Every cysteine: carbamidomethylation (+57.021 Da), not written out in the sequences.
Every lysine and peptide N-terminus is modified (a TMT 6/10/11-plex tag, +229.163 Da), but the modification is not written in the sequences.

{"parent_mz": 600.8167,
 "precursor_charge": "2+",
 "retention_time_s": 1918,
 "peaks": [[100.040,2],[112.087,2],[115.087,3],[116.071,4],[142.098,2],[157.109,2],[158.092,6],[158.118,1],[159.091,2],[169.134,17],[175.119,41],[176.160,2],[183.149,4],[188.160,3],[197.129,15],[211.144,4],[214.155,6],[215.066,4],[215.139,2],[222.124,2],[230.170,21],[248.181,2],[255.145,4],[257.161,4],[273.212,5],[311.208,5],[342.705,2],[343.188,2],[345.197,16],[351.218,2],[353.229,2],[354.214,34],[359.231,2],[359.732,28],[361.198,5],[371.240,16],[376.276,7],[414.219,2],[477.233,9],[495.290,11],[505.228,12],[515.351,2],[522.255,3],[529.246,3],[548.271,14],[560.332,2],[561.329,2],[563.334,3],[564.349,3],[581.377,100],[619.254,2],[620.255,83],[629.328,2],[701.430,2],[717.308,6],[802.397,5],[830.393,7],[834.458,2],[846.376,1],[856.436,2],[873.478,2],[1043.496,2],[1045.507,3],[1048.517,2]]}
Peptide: DCDPIPVR
Posterior probability: 98%
Mods: only the fixed ones | Chemical formula: C48[13C]4H86N13[15N]O16S | Calculated mass: 1199.6171 Da | Error: +1.4 ppm | Backbone bonds with an ion: 6 of 7 | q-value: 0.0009 | Neutral mass: 1199.619 Da | Residues whose order the peaks leave open: P6-V7
Fragment ions:
ion	m/z
Imm-R-NH3	112.087
y1-H2O	157.109
y1-NH3	158.092
internal PV-CO	169.134
y1	175.119
internal PI-CO	183.149
internal PV	197.129
internal PI	211.144
cleaved tag	230.170
y2-NH3	257.161
b1	345.197
y3-H2O	353.229
y3-NH3	354.214
y3	371.240
a2	477.233
b2	505.228
y5-NH3	564.349
y5	581.377
b3	620.255
b4	717.308
a5	802.397
b5	830.393
y7	856.436

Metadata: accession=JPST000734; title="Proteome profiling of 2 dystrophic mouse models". Sample species: Mus musculus. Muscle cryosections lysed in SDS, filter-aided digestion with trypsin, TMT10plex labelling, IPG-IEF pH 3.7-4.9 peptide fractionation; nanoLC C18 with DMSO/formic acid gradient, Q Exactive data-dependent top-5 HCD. Experimental condition: strain: C57BL/6 background; material: tibialis anterior muscle; health: mixed: healthy and Duchenne muscular dystrophy models; time: 80 weeks of age; multiplexed genotypes: wild type, mdx, mdx52 (3 mice each); fraction: IEF fraction 22. Digestion: trypsin. Precursors were fragmented using HCD; instrument: Q Exactive.